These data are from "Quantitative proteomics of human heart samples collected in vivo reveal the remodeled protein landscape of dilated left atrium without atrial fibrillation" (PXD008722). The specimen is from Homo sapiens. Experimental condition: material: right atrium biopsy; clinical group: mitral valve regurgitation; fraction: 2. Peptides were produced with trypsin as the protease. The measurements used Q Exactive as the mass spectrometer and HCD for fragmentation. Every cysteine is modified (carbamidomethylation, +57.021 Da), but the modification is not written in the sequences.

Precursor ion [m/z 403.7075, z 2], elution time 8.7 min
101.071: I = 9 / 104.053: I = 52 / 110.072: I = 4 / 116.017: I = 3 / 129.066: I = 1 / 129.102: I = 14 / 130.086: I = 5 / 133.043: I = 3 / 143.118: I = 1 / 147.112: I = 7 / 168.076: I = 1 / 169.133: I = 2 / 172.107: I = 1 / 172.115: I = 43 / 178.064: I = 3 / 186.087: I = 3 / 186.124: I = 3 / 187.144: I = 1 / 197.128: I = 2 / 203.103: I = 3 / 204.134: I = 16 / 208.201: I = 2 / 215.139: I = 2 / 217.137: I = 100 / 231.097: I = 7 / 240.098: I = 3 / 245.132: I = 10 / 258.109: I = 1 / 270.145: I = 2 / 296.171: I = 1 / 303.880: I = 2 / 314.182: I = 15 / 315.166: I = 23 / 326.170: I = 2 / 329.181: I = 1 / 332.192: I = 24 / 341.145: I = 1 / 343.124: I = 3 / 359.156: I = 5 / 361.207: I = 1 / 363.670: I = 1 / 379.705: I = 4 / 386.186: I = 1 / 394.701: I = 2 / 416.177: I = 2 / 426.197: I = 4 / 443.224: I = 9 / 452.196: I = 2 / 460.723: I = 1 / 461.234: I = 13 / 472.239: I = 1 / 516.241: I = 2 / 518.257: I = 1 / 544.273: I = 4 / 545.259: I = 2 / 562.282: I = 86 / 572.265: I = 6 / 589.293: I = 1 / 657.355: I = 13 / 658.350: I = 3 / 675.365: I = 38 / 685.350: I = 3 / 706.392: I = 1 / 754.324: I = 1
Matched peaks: 147.112 (y1 +K) | 204.134 (y2 +G) | 332.192 (y3 +Q) | 461.234 (y4 +E) | 562.282 (y5 +T) | 675.365 (y6 +L) | 245.132 (b2 +ML) | 129.102 (y1-H2O) | 130.086 (y1-NH3) | 186.124 (y2-H2O) | 314.182 (y3-H2O) | 315.166 (y3-NH3) | 443.224 (y4-H2O) | 544.273 (y5-H2O) | 545.259 (y5-NH3) | 657.355 (y6-H2O) | 329.181 (y6-H2O^2) | 217.137 (a2) | 394.701 (precursor-H2O^2) | 186.087 (internal QG) | 187.144 (internal LT-CO) | 197.128 (internal LT-H2O) | 203.103 (internal TE-CO) | 215.139 (internal LT) | 231.097 (internal TE) | 240.098 (internal EQ-H2O) | 258.109 (internal EQ) | 341.145 (internal TEQ-H2O) | 359.156 (internal TEQ) | 416.177 (internal TEQG) | 472.239 (internal LTEQ) | 101.071 (immonium Q) | 104.053 (immonium M)
Best hit: MLTEQGK
Confidence: firm
Theoretical neutral mass: 805.4004 Da
Bonds covered: 6 of 6
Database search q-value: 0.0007
Protein: NAD(P) transhydrogenase, mitochondrial (NNT, Q13423)
Organism: Homo sapiens
Neutral mass: 805.400 Da